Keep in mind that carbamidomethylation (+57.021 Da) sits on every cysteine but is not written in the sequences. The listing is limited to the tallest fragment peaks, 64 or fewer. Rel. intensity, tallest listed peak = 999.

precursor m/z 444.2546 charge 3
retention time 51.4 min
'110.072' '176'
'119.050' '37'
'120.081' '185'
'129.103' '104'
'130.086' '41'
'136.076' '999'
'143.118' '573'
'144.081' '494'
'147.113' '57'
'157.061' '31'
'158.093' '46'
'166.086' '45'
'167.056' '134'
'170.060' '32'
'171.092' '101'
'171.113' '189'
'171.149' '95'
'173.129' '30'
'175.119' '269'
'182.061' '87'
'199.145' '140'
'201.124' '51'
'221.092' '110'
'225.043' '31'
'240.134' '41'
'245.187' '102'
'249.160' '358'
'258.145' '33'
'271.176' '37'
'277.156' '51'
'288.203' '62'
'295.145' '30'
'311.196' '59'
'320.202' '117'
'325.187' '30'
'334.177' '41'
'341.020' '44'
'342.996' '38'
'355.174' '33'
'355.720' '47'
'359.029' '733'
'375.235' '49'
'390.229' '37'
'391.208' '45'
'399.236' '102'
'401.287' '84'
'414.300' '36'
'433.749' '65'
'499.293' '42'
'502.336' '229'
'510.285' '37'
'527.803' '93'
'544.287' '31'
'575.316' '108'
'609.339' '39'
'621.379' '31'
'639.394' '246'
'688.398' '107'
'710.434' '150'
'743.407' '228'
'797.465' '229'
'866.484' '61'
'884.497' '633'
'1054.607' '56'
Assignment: IYGISSAHTLLR (prob. 99%)
Modified residues: none; Calculated monoisotopic mass: 1329.7405 Da; Observed mass: 1329.742 Da; Order not fixed by the main ion series: none
Fragment assignments:
'110.072' '176' [imm(H)]
'119.050' '37' [n/a]
'120.081' '185' [n/a]
'129.103' '104' [n/a]
'130.086' '41' [n/a]
'136.076' '999' [imm(Y)]
'143.118' '573' [internal-GI-CO]
'144.081' '494' [n/a]
'147.113' '57' [n/a]
'157.061' '31' [n/a]
'158.093' '46' [y1-NH3]
'166.086' '45' [n/a]
'167.056' '134' [n/a]
'170.060' '32' [n/a]
'171.092' '101' [n/a]
'171.113' '189' [internal-GI]
'171.149' '95' [n/a]
'173.129' '30' [internal-IS-CO]
'175.119' '269' [y1]
'182.061' '87' [n/a]
'199.145' '140' [n/a]
'201.124' '51' [internal-IS]
'221.092' '110' [internal-YG]
'225.043' '31' [n/a]
'240.134' '41' [internal-GIS-H2O]
'245.187' '102' [n/a]
'249.160' '358' [a2]
'258.145' '33' [internal-GIS]
'271.176' '37' [y2-NH3]
'277.156' '51' [b2]
'288.203' '62' [y2]
'295.145' '30' [n/a]
'311.196' '59' [y5-H2O(2+)]
'320.202' '117' [y5(2+)]
'325.187' '30' [n/a]
'334.177' '41' [b3]
'341.020' '44' [n/a]
'342.996' '38' [n/a]
'355.174' '33' [n/a]
'355.720' '47' [y6(2+)]
'359.029' '733' [n/a]
'375.235' '49' [n/a]
'390.229' '37' [y7-H2O(2+)]
'391.208' '45' [n/a]
'399.236' '102' [y7(2+)]
'401.287' '84' [y3]
'414.300' '36' [n/a]
'433.749' '65' [y8-H2O(2+)]
'499.293' '42' [y9(2+)]
'502.336' '229' [y4]
'510.285' '37' [n/a]
'527.803' '93' [y10(2+)]
'544.287' '31' [n/a]
'575.316' '108' [n/a]
'609.339' '39' [y11(2+)]
'621.379' '31' [y5-H2O]
'639.394' '246' [y5]
'688.398' '107' [n/a]
'710.434' '150' [y6]
'743.407' '228' [n/a]
'797.465' '229' [y7]
'866.484' '61' [y8-H2O]
'884.497' '633' [y8]
'1054.607' '56' [y10]

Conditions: The sample comes from Homo sapiens. Sample details: material: liver tissue; method: LC-MS/MS, Q Exactive HF. MS/MS fragmentation: HCD.